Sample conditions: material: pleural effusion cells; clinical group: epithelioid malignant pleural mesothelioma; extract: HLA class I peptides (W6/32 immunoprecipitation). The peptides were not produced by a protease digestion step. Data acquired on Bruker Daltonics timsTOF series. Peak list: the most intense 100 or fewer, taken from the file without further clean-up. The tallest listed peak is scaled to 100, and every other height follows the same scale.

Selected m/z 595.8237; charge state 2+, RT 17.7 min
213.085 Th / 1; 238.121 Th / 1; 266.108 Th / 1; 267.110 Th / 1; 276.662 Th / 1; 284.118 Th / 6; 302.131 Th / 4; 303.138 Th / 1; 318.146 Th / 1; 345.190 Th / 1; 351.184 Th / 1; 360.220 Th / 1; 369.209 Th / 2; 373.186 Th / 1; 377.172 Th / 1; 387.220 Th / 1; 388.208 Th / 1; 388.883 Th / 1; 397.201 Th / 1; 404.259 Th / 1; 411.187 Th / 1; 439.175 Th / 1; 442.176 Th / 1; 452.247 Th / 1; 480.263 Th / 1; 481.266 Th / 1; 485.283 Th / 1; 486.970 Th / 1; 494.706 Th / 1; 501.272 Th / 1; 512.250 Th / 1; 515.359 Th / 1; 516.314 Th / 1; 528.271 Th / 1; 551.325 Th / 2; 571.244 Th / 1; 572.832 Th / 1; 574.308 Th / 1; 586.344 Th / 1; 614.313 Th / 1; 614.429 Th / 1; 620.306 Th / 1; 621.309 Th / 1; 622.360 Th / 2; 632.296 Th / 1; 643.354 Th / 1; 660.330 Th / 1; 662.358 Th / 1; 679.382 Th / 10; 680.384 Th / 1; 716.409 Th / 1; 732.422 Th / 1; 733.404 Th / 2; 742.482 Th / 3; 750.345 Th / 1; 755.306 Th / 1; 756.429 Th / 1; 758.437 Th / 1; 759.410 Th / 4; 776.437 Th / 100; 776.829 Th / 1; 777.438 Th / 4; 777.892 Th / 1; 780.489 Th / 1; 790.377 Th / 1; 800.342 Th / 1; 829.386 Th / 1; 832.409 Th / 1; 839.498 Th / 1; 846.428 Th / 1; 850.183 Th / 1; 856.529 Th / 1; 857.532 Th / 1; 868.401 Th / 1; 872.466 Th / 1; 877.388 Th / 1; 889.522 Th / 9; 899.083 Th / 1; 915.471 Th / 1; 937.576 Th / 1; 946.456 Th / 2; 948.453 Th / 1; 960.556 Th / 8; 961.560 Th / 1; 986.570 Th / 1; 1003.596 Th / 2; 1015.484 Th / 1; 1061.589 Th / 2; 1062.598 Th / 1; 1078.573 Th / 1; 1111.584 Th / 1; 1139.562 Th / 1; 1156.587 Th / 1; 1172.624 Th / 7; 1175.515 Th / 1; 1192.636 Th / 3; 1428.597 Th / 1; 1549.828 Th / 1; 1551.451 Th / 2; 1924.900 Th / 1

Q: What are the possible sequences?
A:
1) ETALPGAFKTR 99%

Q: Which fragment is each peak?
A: y7 at 776.44, y6 at 679.38, y8 at 889.52, y9 at 960.56, b3-H2O at 284.12, b3 at 302.13, y7-NH3 at 759.41, y7+i at 777.44, y5 at 622.36, y10 at 1061.59, y4 at 551.33, b9 at 915.47, b4-H2O at 397.20, y3 at 404.26, y6+i at 680.38, b3+i at 303.14, b2-H2O at 213.09, y7-H2O at 758.44, int(PGAFK) at 501.27, int(PGAF) at 373.19, y6-NH3 at 662.36, y9+i at 961.56, y10+i at 1062.60

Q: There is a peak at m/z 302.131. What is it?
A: m/z 302.131 represents b3, namely the first 3 residues (ETA), charge 1+.

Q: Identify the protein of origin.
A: Myosin-9 (MYH9, P35579), residues 629 to 639.